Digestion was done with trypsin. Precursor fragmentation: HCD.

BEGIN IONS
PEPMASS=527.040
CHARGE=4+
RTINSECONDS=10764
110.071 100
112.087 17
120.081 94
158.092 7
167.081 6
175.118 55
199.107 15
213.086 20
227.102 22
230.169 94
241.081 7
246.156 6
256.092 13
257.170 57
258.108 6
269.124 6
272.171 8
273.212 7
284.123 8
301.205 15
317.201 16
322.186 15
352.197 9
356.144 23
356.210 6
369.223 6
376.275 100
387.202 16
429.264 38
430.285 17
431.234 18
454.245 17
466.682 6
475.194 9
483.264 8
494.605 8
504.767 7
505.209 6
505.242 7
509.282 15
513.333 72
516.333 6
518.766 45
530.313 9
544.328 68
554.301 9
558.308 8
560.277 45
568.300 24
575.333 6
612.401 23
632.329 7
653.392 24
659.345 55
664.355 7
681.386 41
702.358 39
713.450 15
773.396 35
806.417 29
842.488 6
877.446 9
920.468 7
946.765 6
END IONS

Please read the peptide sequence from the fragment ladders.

For the precursor at m/z 527.040 in charge state 4+, the neutral mass is 2104.131 Da.

The y series goes from the C-terminus, and its starting value is water plus a proton (19.018):
y1 376.275: +357.257 = K(+229.16)
y2 513.333: +137.058 = H
y3 612.401: +99.068 = V
y4 713.450: +101.049 = T
y5 842.488: +129.038 = E
What is left from the last y ion to MH+: 1262.65 = a gap, not read here

Start at 1.007 (a proton) and follow the b series from the N-terminus:
b1 317.201: +316.194 = S with the terminal +229.16
b2 430.285: +113.084 = L/I
b3 544.328: +114.043 = N
b4 681.386: +137.058 = H

Joining the ladders at b 681.386 and y 842.488: 582.27 = a gap, not read here

What the steps support is (+229.16)-SLNH[582.27]ETVHK(+229.16); they leave the rest open. L stands for leucine or isoleucine, which have the same mass.

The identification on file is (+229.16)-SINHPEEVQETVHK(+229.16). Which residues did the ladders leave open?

582.27: PEEVQ, 582.265 by calculation
Calculated mass 2104.132 Da; observed 2104.131 Da.

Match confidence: high, 99%
Peak labels:
  376.28 y1
  513.33 y2
  257.17 y2++
  612.40 y3
  713.45 y4
  842.49 y5
  664.36 y9++
  317.20 b1
  430.29 b2
  544.33 b3
  681.39 b4
  454.25 b6++
  518.77 b7++
  568.30 b8++
  632.33 b9++
  516.33 a3
  653.39 a4
  199.11 int. PE-CO
  227.10 int. PE
  258.11 int. QE
  356.14 int. PEE
  110.07 imm(H)
  230.17 whole tag